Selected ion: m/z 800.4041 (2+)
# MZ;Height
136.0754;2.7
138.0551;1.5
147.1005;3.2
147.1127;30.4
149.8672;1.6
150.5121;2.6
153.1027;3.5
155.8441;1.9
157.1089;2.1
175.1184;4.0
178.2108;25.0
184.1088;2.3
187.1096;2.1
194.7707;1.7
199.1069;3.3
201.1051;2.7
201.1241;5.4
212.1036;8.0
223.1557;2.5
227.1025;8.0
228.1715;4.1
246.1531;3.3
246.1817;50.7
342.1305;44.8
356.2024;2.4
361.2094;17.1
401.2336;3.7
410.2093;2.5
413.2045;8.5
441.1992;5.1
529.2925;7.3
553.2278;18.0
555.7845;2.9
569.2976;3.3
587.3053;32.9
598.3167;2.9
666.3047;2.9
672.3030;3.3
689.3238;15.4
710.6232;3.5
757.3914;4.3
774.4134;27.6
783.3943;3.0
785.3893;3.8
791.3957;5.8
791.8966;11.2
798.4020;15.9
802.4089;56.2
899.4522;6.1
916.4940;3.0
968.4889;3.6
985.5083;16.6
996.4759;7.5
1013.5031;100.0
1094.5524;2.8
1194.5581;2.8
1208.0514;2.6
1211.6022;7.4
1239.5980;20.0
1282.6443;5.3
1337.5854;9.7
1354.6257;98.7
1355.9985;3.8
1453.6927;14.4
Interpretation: RLMQC[+57.0215]LPNPEDVK
Chance of being right: 0.99
Could also be: none
Theoretical neutral mass: 1598.7909 Da
Mass error: +1.7 ppm
Intensity explained: 83%
Neutral mass: 1598.794 Da
Order not shown by the fragments: R1-M3
Ion assignments: y1 (147.1127), internal PN-CO (184.1088), internal PE-CO (199.1069), internal PN (212.1036), internal PE (227.1025), y2-H2O (228.1715), y2 (246.1817), internal PED (342.1305), y3 (361.2094), b3 (401.2336), internal PEDV (441.1992), b4 (529.2925), internal PNPED (553.2278), b9^2+ (555.7845), y5-H2O (569.2976), y5 (587.3053), b5-NH3 (672.3030), b5 (689.3238), a6 (774.4134), precursor-H2O^2+ (791.3957), precursor-NH3^2+ (791.8966), y7 (798.4020), b6 (802.4089), b7 (899.4522), a8 (985.5083), b8-NH3 (996.4759), b8 (1013.5031), a10 (1211.6022), b10 (1239.5980), b11 (1354.6257), b12 (1453.6927)

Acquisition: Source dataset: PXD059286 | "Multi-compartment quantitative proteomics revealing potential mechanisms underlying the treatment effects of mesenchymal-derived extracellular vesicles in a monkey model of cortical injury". The sample material stems from Macaca mulatta. The peptides come from proteins digested with trypsin. For these measurements the instrument was Orbitrap Fusion Lumos and fragmentation was done by HCD.